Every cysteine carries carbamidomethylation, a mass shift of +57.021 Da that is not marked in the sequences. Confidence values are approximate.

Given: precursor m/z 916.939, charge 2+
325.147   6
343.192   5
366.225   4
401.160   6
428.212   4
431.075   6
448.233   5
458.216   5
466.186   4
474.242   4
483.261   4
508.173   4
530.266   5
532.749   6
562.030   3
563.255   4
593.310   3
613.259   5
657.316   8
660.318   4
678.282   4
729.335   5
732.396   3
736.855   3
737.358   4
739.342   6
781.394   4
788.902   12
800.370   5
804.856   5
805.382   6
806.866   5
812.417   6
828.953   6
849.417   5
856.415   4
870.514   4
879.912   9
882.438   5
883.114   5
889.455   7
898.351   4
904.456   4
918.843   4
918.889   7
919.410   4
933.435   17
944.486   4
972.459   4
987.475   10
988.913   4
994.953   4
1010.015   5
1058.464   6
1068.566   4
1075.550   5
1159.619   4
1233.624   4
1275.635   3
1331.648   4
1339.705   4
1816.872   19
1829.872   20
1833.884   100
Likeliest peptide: AGLTDAQTAAALADDSWR (confidence 90%)
Elemental formula: C77H121N23O29
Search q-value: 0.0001
Precursor neutral mass: 1831.863 Da
Order not shown by the fragments: A1-T4, A6-Q7, T8-A10, A11-A13, S16-R18
Peaks accounted for: y3 = 448.233, y4 = 563.255, y5 = 678.282, y8 = 933.435, b4 = 343.192, b5 = 458.216, b7 = 657.316, b10-H2O = 882.438

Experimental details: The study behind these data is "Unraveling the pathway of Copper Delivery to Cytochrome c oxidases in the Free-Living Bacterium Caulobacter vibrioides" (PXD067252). Sample organism: Caulobacter vibrioides NA1000. The sample: strain: NA1000; material: whole cells. The protease here was trypsin. Source instrument: timsTOF Pro.